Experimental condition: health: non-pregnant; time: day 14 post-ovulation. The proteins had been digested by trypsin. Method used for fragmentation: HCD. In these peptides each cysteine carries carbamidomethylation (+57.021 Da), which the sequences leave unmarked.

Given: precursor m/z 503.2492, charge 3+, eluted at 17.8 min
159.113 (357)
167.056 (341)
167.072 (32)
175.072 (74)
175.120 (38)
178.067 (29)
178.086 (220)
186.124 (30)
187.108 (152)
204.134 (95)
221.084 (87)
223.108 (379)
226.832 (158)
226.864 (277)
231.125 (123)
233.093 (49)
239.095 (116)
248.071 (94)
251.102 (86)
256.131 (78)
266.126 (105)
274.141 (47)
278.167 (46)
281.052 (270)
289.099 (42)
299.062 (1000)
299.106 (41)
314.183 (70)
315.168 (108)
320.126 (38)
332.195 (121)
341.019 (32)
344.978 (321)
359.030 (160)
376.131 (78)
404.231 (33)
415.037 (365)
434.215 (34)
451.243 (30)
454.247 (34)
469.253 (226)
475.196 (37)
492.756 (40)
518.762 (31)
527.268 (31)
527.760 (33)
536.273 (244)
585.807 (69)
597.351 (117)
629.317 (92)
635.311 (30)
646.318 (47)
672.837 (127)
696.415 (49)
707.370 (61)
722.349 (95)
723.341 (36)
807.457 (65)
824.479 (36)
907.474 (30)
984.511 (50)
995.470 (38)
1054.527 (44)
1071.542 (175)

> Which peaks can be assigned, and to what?
y(2) +GK: 204.13
y(3) +Q: 332.20
y(4) +H: 469.25
y(5) +K: 597.35
y(6) +V: 696.42
y(7) +Q: 824.48
y(8) +C: 984.51
y(8)++: 492.76
y(9) +S: 1071.54
y(9)++: 536.27
y(10)++ +V: 585.81
y(11)++ +S: 629.32
y(12)++ +S: 672.84
b(2) +YS: 251.10
y(2)-H2O: 186.12
y(2)-NH3: 187.11
y(3)-H2O: 314.18
y(3)-NH3: 315.17
y(4)-H2O: 451.24
y(7)-NH3: 807.46
y(7)-NH3++: 404.23
y(9)-NH3: 1054.53
y(9)-H2O++: 527.27
y(9)-NH3++: 527.76
b(2)-H2O: 233.09
b(3)-H2O: 320.13
a(2): 223.11
int(SSV-H2O): 256.13
int(SSV): 274.14
int(SCQ): 376.13
int(VSCQ): 475.20

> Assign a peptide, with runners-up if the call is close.
1. YSSVSCQVKHQGK [0.99]